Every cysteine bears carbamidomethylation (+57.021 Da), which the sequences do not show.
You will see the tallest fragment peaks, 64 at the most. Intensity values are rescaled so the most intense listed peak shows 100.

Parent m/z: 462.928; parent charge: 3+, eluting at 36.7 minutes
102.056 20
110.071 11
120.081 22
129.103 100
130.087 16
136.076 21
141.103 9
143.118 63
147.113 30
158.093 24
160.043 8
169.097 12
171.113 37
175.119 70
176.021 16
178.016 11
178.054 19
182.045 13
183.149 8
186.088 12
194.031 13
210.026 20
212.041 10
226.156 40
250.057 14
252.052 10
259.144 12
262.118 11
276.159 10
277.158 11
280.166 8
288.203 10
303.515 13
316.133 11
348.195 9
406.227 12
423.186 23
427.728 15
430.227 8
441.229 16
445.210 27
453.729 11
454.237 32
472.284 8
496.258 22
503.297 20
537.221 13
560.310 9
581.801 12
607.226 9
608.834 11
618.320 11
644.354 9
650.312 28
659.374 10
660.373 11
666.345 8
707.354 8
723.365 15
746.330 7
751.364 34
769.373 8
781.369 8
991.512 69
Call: VAPKPLDEYQVK
Chance of being right: 0.99
Also possible: nothing close
Mods: none
Molecular formula: C64H103N15O19
Calculated monoisotopic mass: 1385.7555 Da
Intensity explained: 36%
Peak annotations: y_1-H2O (129.103), y_8 (991.512), a_2 (143.118), b_2 (171.113), y_1 (147.113), y_8^2 (496.258), Imm-Y (136.076), Imm-E (102.056), y_1-NH3 (130.087), y_10^3 (406.227), y_10^2 (608.834), y_11^2 (644.354), y_9^2 (560.310), y_6 (781.369), y_5 (666.345)

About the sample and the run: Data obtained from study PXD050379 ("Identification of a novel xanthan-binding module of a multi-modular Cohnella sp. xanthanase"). Sample organism: Cohnella sp. Sample conditions: strain: 56 VKM B-36720; genome: JAZDQE000000000; material: culture supernatant (secretome); extract: in-gel tryptic digest. Proteolysis: trypsin. Instrument: Q Exactive HF, HCD.